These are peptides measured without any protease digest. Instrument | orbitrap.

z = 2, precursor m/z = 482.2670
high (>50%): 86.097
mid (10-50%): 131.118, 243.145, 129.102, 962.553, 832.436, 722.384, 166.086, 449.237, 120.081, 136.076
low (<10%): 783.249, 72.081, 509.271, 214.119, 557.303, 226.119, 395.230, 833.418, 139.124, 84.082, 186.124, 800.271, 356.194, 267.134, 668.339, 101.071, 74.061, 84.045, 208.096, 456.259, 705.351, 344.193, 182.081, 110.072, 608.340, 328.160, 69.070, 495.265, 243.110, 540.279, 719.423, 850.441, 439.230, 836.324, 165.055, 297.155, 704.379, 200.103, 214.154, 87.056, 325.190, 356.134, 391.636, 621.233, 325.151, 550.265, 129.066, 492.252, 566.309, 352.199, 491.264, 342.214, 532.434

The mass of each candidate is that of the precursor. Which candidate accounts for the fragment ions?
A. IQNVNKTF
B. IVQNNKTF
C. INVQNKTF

It is A, IQNVNKTF. b and y ions that find a matching peak: 8 for A, 5 for B and 5 for C.

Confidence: 0.99
Peak identities: 72.08 imm(V), 74.06 imm(T), 84.05 imm(Q-NH3), 84.08 imm(K-NH3), 86.10 imm(L/I), 87.06 imm(N), 101.07 imm(Q), 120.08 imm(F), 166.09 y1, 186.12 internal NV-CO, 214.12 internal NV, 214.15 a2, 243.11 internal QN, 243.15 internal NK, 267.13 y2, 328.16 internal NVN, 342.21 internal VNK, 344.19 internal NKT, 356.19 b3, 395.23 y3, 456.26 internal NVNK, 491.26 y4-H2O, 509.27 y4, 608.34 y5, 704.38 y6-H2O, 705.35 y6-NH3, 722.38 y6, 832.44 y7-H2O, 833.42 y7-NH3, 850.44 y7